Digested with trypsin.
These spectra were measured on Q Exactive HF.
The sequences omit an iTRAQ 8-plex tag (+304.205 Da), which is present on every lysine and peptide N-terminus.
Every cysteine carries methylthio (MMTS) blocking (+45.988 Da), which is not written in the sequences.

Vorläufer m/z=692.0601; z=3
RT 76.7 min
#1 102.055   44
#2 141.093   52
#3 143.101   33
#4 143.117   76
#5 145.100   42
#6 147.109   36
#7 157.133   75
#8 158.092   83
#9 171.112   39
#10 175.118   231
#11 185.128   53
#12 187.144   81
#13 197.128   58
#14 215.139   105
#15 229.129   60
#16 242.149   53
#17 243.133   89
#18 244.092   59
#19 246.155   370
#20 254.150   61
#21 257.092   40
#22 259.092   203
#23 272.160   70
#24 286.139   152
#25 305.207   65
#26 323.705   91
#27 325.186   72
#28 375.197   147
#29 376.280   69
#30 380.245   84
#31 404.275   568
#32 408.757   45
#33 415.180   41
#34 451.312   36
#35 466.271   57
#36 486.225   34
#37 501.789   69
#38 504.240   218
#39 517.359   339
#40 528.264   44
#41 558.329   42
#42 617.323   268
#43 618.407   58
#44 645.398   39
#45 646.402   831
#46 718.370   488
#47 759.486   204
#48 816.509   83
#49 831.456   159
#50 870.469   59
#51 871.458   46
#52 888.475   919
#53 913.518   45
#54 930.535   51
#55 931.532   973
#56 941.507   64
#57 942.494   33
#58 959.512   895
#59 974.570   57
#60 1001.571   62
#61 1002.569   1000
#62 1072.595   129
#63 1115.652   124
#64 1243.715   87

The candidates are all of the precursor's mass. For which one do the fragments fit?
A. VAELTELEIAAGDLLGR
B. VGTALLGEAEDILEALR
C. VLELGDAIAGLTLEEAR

Option: C; peptide: VLELGDAIAGLTLEEAR.

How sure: 0.99
Fragment annotation: b7 at 1002.569 | b6 at 931.532 | y8 at 888.475 | y9 at 959.512 | b3 at 646.402 | b1 at 404.275 | y6 at 718.370 | y2 at 246.155 | b2 at 517.359 | y5 at 617.323 | y1 at 175.118 | y4 at 504.240 | b4 at 759.486 | int EE at 259.092 | y7 at 831.456 | int LGD at 286.139 | y3 at 375.197 | y10 at 1072.595 | b8 at 1115.652 | int LT at 215.139 | int LE at 243.133 | b10 at 1243.715 | y1-NH3 at 158.092 | b5 at 816.509 | int LT-CO at 187.144 | int LG-CO at 143.117 | int AI-CO at 157.133 | int GLT at 272.160 | a1 at 376.280 | y9-H2O at 941.507 | int GLT-H2O at 254.150 | y2-NH3 at 229.129 | int GDA at 244.092 | y8-H2O at 870.469 | int LT-H2O at 197.128 | a3 at 618.407 | int IAG at 242.149 | int AI at 185.128 | b6-H2O at 913.518 | immonium E at 102.055 | int ELGD at 415.180 | int LG at 171.112 | y4-H2O at 486.225 | y9-NH3 at 942.494